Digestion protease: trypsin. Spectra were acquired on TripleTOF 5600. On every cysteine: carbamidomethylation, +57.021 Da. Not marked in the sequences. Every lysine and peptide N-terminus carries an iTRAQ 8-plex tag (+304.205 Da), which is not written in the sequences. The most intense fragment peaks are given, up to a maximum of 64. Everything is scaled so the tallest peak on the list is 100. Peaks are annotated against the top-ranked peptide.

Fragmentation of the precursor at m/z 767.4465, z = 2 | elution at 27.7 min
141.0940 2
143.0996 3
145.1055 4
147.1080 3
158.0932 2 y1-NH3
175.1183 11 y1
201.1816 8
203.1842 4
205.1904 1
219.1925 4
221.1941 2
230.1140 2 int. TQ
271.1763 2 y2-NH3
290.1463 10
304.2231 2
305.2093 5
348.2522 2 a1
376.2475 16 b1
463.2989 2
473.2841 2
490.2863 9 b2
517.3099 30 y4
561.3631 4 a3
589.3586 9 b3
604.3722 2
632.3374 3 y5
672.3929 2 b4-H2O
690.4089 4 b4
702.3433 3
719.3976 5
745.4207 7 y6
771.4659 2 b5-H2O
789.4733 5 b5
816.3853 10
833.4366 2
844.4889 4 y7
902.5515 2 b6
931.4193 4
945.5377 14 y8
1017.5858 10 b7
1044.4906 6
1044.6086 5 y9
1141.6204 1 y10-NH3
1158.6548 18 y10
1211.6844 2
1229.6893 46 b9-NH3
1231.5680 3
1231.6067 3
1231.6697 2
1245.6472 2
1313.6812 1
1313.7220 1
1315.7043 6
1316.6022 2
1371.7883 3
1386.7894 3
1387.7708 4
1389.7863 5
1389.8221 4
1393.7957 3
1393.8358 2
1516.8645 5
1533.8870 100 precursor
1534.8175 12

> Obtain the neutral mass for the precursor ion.
In daltons, 1532.878, from (m/z − 1.00728) × 2.

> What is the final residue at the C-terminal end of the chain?
R, that is, arginine.

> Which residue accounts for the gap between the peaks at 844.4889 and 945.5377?
The gap is 101.0488, which matches threonine (T), residue mass 101.0477.

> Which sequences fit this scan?
* ANVTVLDTQIR (prob. 99%)

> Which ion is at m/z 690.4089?
The peak at m/z 690.4089 comes from b4, that is, the first 4 residues (ANVT), charge 1+.

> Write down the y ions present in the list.
y1, y4, y5, y6, y7, y8, y9 and y10.

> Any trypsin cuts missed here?
There are none.

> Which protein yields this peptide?
Myoferlin (Myof, Q69ZN7), residues 700 to 710.